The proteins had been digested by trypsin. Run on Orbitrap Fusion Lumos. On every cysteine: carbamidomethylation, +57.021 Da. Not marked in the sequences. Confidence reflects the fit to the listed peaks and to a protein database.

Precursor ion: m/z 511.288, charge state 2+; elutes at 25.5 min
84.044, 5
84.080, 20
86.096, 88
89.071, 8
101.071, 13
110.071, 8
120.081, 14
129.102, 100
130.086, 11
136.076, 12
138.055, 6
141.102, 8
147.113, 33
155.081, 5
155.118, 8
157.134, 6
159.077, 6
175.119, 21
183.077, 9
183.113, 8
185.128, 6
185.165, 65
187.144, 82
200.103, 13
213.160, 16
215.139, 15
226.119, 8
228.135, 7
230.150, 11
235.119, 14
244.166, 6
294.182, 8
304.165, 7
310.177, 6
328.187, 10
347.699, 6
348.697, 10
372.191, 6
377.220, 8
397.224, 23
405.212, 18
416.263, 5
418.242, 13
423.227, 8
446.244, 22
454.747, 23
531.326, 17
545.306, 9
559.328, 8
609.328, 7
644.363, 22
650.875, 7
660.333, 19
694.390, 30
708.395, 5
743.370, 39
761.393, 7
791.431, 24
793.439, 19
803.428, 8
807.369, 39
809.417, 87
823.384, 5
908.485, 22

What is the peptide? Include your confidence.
{"IVDYLKDR": "secure, 99%"}

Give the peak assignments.
imm. K-NH3 84.08
imm. L/I 86.10
imm. Y 136.08
y1 175.12
a2 185.17
b2 213.16
b3-H2O 310.18
b3 328.19
y5^2 347.70
y6^2 405.21
y3 418.24
y7^2 454.75
y4 531.33
y5 694.39
y6 809.42
y7 908.49
Another precursor seems to contribute: TIM[Oxidation]DELQR, 2+, precursor 511.25. Ions: b2 215.14, y3 416.26, y4 545.31, y5 660.33, y6 807.37